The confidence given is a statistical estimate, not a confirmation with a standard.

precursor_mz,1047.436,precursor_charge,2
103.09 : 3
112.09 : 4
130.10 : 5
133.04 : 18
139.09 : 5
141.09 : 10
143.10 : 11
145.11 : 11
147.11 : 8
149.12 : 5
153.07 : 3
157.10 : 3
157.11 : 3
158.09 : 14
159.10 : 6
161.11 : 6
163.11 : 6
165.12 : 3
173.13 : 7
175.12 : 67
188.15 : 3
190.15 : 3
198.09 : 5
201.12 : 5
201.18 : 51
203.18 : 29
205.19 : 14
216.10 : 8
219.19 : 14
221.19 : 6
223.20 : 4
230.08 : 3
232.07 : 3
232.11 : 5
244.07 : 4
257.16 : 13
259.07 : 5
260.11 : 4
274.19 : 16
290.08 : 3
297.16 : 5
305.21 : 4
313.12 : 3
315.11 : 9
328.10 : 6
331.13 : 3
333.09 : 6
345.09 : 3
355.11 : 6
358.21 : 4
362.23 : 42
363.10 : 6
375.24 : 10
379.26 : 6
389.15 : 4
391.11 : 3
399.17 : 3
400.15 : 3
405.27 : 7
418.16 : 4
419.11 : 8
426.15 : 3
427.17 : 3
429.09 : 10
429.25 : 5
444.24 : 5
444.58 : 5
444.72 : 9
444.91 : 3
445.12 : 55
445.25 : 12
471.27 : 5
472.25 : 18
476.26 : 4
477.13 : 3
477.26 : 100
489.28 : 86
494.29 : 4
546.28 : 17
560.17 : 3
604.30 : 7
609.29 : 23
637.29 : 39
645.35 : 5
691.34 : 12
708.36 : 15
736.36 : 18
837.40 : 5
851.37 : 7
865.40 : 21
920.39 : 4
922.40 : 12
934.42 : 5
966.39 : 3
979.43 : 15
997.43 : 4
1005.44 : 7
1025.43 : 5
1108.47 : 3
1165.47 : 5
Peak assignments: 175.12 (y1 +R), 274.19 (y2 +V), 375.24 (y3 +T), 489.28 (y4 +N), 604.30 (y5 +D), 691.34 (y6 +S), 851.37 (y7 +C(cam)), 922.40 (y8 +A), 362.23 (b1 +(itraq8)-G), 477.26 (b2 +D), 637.29 (b3 +C(cam)), 736.36 (b4 +V), 865.40 (b5 +E), 1025.43 (b6 +C(cam)), 157.11 (y1-H2O), 158.09 (y1-NH3), 257.16 (y2-NH3), 358.21 (y3-NH3), 471.27 (y4-H2O), 472.25 (y4-NH3), 1005.44 (y9-CH4SO), 1165.47 (y10-CH4SO), 1108.47 (b7-CH4SO), 609.29 (a3), 708.36 (a4), 837.40 (a5), 997.43 (a6), 173.13 (int TV-CO), 198.09 (int NT-H2O), 201.12 (int TV), 216.10 (int NT), 230.08 (int DN), 232.07 (int AC(cam)), 232.11 (int C(cam)V-CO), 260.11 (int C(cam)V), 290.08 (int EC(cam)), 313.12 (int DNT-H2O), 331.13 (int DNT), 345.09 (int C(cam)SD-H2O), 363.10 (int C(cam)SD), 389.15 (int C(cam)VE), 418.16 (int SDNT), 112.09 (imm R-NH3), 133.04 (imm C(cam)), 305.21 (whole tag)
Peptide candidates:
1) (itraq8)-GDC(cam)VEC(cam)M(ox)AC(cam)SDNTVR: confident
Chemical formula: C72[13C]7H132N25[15N]O32S4
Monoisotopic mass: 2092.8589 Da
Share of listed intensity explained: 59%
Bonds covered: 14 of 14
Observed mass: 2092.857 Da
Residues whose order the peaks leave open: none

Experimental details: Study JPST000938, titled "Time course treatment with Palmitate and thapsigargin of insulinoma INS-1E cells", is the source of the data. This sample is of Rattus rattus origin. The protein sample was treated with trypsin for digestion. MS/MS on LTQ Orbitrap Velos, fragmentation by HCD.